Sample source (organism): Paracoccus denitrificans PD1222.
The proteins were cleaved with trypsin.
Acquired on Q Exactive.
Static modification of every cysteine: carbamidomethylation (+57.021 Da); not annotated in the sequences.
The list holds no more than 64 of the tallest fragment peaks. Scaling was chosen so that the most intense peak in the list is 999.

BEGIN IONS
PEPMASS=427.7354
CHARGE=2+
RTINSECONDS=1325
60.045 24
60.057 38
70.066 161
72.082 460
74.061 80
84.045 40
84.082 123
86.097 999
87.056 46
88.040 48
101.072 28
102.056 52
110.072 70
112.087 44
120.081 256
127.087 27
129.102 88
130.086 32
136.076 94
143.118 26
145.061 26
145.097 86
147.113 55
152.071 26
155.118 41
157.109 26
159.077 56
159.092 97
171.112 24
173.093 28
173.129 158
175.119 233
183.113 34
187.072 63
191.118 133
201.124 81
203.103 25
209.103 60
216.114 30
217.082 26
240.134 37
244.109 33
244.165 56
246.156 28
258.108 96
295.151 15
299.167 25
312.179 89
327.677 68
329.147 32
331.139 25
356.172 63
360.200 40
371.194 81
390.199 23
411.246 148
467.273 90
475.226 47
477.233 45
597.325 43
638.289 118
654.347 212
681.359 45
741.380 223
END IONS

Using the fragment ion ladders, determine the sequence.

Precursor m/z 427.7354 at 2+ works out to 853.456 Da neutral mass.

Beginning at water plus a proton (19.018), read the y ions from the C-terminus:
y1 175.119: +156.101 = R
y2 312.179: +137.060 = H
y3 411.246: +99.067 = V
y4 597.325: +186.079 = W
y5 654.347: +57.022 = G
y6 741.380: +87.033 = S
From the last y ion to the whole peptide (MH+): 113.08 = L/I

The spectrum matches LSGWVHR, whose calculated mass is 853.456 Da. Note that the steps do not separate L from I.

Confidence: 99%
Annotated peaks:
| m/z | ion |
|---|---|
| 175.119 | y1 |
| 312.179 | y2 |
| 411.246 | y3 |
| 597.325 | y4 |
| 299.167 | y4++ |
| 654.347 | y5 |
| 327.677 | y5++ |
| 741.380 | y6 |
| 371.194 | y6++ |
| 201.124 | b2 |
| 157.109 | y1-H2O |
| 295.151 | y2-NH3 |
| 183.113 | b2-H2O |
| 240.134 | b3-H2O |
| 173.129 | a2 |
| 145.061 | internal-SG |
| 216.114 | internal-GW-CO |
| 244.109 | internal-GW |
| 331.139 | internal-SGW |
| 60.045 | imm(S) |
| 72.082 | imm(V) |
| 86.097 | imm(L/I) |
| 110.072 | imm(H) |
| 112.087 | imm(R-NH3) |
| 159.092 | imm(W) |